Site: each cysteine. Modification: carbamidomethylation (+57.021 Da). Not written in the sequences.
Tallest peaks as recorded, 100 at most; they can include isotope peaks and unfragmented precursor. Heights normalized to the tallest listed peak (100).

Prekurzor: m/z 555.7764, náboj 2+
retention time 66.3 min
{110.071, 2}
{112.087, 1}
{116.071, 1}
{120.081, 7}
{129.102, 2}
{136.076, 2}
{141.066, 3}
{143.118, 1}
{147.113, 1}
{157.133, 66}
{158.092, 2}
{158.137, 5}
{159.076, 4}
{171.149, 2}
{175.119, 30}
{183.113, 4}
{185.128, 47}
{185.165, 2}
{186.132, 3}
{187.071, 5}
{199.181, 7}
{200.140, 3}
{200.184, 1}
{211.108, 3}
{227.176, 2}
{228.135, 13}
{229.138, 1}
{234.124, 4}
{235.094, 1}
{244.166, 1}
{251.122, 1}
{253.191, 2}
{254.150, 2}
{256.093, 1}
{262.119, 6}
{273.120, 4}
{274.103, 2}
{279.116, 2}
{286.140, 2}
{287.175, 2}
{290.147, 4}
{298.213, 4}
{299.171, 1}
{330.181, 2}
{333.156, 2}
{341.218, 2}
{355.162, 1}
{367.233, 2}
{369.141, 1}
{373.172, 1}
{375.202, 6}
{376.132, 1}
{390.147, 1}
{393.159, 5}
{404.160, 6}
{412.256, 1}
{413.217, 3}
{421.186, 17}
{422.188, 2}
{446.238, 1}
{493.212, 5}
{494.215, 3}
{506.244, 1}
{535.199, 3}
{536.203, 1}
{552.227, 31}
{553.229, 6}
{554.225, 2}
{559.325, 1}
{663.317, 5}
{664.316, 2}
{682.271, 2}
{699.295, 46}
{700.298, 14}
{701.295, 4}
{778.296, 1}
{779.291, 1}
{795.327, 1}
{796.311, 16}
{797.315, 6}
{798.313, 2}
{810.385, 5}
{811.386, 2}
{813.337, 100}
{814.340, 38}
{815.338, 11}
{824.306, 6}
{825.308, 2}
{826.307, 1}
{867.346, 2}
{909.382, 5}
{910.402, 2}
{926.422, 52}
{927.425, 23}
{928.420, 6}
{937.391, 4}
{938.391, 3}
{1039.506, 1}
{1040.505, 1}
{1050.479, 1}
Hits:
1. ALINFMMDR (confidence 0.99)
Calculated monoisotopic mass: 1109.5362 Da | Bonds covered: 8 of 8 | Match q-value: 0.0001 | Species: Dehalobacter restrictus
Annotated peaks:
813.337,y6
157.133,a2
926.422,y7
185.128,b2
699.295,y5
814.340,y6 13C
552.227,y4
175.119,y1
927.425,y7 13C
421.186,y3
796.311,y6-NH3
700.298,y5 13C
228.135,int. IN
815.338,y6 13C2
199.181,int. LI-CO
120.081,Imm-F
553.229,y4 13C
262.119,int. NF
404.160,y3-NH3
797.315,y6-NH3 13C
928.420,y7 13C2
375.202,int. INF
158.137,a2 13C
393.159,int. NFM
290.147,y2
298.213,b3
234.124,int. NF-CO
273.120,y2-NH3
701.295,y5 13C2
535.199,y4-NH3
200.140,int. IN-CO
186.132,b2 13C
422.188,y3 13C
798.313,y6-NH3 13C2
682.271,y5-NH3
227.176,int. LI
341.218,int. LIN
158.092,y1-NH3
279.116,int. FM
559.325,b5
1040.505,y8 13C
251.122,int. FM-CO
229.138,int. IN 13C
1039.506,y8
112.087,Imm-R-NH3
506.244,int. INFM
795.327,y6-H2O
536.203,y4-NH3 13C
200.184,int. LI-CO 13C
412.256,b4

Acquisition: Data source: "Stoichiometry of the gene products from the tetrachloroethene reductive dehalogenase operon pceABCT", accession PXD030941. Sample species: Dehalobacter restrictus. The digestion used trypsin. Mass spectrometer Orbitrap Exploris 480, fragmentation HCD.